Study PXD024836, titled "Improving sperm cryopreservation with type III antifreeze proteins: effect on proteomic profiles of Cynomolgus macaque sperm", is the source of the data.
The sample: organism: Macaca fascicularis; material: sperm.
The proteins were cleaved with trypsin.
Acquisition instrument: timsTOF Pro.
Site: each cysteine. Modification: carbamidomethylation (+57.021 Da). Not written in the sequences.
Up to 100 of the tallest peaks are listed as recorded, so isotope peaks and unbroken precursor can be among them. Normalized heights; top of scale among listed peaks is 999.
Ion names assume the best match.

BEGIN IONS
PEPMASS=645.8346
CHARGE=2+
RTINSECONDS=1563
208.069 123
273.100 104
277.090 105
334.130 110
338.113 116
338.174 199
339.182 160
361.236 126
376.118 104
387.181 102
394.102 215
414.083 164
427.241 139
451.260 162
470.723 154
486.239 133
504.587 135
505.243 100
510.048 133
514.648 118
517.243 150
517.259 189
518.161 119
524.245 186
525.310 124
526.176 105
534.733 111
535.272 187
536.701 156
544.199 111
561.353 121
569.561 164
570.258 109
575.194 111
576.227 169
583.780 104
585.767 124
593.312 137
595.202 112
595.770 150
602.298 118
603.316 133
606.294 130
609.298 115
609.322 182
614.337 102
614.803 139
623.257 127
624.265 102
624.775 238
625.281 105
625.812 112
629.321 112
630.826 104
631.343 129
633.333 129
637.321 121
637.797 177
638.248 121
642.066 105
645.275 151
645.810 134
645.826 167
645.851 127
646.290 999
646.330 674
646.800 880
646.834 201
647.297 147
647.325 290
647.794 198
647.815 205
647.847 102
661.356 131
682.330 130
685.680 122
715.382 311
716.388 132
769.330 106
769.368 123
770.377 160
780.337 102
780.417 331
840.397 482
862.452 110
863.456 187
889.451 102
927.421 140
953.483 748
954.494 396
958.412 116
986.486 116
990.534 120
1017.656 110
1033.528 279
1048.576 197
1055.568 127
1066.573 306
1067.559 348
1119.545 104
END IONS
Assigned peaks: 338.174 [b(3)], 451.260 [b(4)], 517.259 [y(5)-H2O], 535.272 [y(5)], 593.312 [y(11)-H2O++], 609.322 [b(6)], 637.321 [prec-NH3++], 682.330 [y(6)], 769.368 [y(7)], 840.397 [y(8)], 953.483 [y(9)], 954.494 [y(9) isotope], 986.486 [b(9)], 1048.576 [y(10)-H2O], 1066.573 [y(10)]
Candidates, best first:
1. SHLLASFETGTK: 0.99
PTMs: none | Chemical formula: C57H91N15O19 | Monoisotopic mass: 1289.6616 Da | Error: -5.4 ppm | Observed mass: 1289.655 Da | Peptide ends: one end was not made by the enzyme